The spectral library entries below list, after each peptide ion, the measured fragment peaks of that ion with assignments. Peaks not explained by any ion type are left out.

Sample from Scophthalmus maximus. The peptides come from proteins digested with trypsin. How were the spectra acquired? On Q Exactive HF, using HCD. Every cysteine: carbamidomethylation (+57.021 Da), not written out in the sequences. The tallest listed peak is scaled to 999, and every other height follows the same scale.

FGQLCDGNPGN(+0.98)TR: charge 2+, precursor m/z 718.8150
120.081 269 Imm-F
133.043 58 Imm-C(cam)
175.119 257 y(1)
186.087 109 int. GQ
205.097 124 b(2)
214.154 76 int. QL-CO
242.151 114 int. QL
276.167 979 y(2)
299.171 76 int. GQL
305.161 110 a(3)
333.156 734 b(3)
391.196 113 y(3)
446.240 89 b(4)
448.212 71 y(4)
545.268 789 y(5)
552.743 56 y(10)++
606.273 66 b(5)
607.765 124 y(11)-H2O++
659.310 97 y(6)
710.311 180 prec-NH3++
716.334 378 y(7)
831.357 507 y(8)
875.345 102 b(8)-NH3
991.391 999 y(9)
1104.469 549 y(10)
1289.563 62 y(12)
Probability: 99%

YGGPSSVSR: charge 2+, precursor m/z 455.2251
136.076 999 Imm-Y
175.119 279 y(1)
193.098 64 a(2)
221.092 116 b(2)
316.672 153 y(6)++
446.223 90 prec-H2O++
448.255 63 y(4)
535.283 173 y(5)
632.335 137 y(6)
689.361 219 y(7)
746.379 507 y(8)
Probability: 99%

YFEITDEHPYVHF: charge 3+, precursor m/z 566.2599
110.071 643 Imm-H
120.081 491 Imm-F
136.076 999 Imm-Y
197.129 46 int. IT-H2O
215.140 141 int. IT
243.134 38 int. EI
249.124 48 int. FE-CO
277.118 81 int. FE
283.144 386 y(4)++
285.134 122 y(2)-H2O
303.145 139 y(2)
311.138 81 b(2)
440.184 38 b(3)
572.757 124 y(9)++
629.296 88 y(10)++
662.330 185 y(5)
684.810 87 y(11)-H2O++
693.826 59 y(11)++
767.356 51 y(12)++
767.859 56 y(12)++ M+1
799.394 49 y(6)
1043.467 44 y(8)
1144.508 61 y(9)
Probability: 99%